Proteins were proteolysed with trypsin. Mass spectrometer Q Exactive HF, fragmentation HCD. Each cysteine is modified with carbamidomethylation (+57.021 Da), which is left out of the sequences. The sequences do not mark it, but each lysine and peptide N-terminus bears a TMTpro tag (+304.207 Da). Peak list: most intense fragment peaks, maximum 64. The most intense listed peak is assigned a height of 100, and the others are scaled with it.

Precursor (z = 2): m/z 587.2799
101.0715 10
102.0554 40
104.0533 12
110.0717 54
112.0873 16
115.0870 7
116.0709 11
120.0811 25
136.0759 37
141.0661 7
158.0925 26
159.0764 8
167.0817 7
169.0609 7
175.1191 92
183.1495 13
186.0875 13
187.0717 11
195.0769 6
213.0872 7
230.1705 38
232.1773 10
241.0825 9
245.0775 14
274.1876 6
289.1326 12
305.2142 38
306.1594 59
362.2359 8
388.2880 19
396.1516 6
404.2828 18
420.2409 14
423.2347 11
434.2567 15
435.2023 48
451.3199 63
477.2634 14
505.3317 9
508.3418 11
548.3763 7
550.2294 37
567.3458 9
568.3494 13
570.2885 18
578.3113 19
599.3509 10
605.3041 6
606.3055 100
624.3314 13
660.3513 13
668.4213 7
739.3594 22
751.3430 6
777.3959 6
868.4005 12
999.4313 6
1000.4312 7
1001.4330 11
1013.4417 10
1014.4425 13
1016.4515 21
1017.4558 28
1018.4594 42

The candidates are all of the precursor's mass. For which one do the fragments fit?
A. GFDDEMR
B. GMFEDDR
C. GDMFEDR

A. Tally of matched b and y ions: 8 for A, 3 for B and 4 for C.

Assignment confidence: probable, 95%
Peaks accounted for: 175.12 (y1+); 306.16 (y2+); 435.20 (y3+); 102.06 (immonium E); 305.21 (whole tag); 550.23 (y4+); 158.09 (y1-NH3+); 120.08 (immonium F); 739.36 (b4+); 112.09 (immonium R-NH3); 624.33 (b3+); 104.05 (immonium M); 289.13 (y2-NH3+); 868.40 (b5+); 362.24 (b1+)